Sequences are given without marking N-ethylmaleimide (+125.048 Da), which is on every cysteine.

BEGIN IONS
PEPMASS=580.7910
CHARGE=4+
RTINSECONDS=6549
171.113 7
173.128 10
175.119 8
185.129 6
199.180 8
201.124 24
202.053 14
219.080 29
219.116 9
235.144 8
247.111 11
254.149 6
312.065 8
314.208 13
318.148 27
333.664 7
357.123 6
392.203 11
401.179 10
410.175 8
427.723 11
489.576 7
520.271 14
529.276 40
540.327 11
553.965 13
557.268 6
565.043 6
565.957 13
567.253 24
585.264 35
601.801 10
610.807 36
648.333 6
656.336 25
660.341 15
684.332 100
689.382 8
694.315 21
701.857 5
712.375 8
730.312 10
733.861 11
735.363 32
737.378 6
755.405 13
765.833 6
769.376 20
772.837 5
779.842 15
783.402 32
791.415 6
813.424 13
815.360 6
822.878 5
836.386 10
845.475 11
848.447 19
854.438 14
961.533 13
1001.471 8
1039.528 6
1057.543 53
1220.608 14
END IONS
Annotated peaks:
- y4, 540.327
- y6 +GD, 712.375
- y7 +T, 813.424
- y9 +PF, 1057.543
- y9^2+, 529.276
- y10 +Y, 1220.608
- y10^2+, 610.807
- y11^2+ +V, 660.341
- y12^2+ +M[Oxidation], 733.861
- y12^3+, 489.576
- y13^2+ +A, 769.376
- b3 +RDE, 401.179
- b5 +PS, 585.264
- b6 +V, 684.332
- b7 +V, 783.402
- b7^2+, 392.203
- b8 +A, 854.438
- b8^2+, 427.723
- b9 +M[Oxidation], 1001.471
- y9-H2O, 1039.528
- y9-H2O^2+, 520.271
- y10-H2O^2+, 601.801
- y12-CH4SO^2+, 701.857
- y13-CH4SO^2+, 737.378
- b5-H2O, 567.253
- b6-H2O^2+, 333.664
- a5, 557.268
- a6, 656.336
- a7, 755.405
- internal-VA, 171.113
- internal-AM[Oxidation], 219.080
- internal-M[Oxidation]V-CO, 219.116
- internal-M[Oxidation]V, 247.111
- internal-VAM[Oxidation], 318.148
- internal-M[Oxidation]VY, 410.175
Peptide: RDEPSVVAM[Oxidation]VYPFTGDHKQK
P(correct): 99%
Molecular formula: C102H158N28O32S
Theoretical neutral mass: 2319.1318 Da
Error: +1.3 ppm
Bonds covered: 11 of 19
Precursor neutral mass: 2319.135 Da

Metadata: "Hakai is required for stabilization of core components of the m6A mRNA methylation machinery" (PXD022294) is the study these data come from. Sampled organism(s): Drosophila melanogaster. Conditions of this sample: strain: S2R+; material: cells; genotype: control knockdown (lacZ dsRNA). Proteolytic enzyme: trypsin. Instrument = Q Exactive Plus; fragmentation = HCD.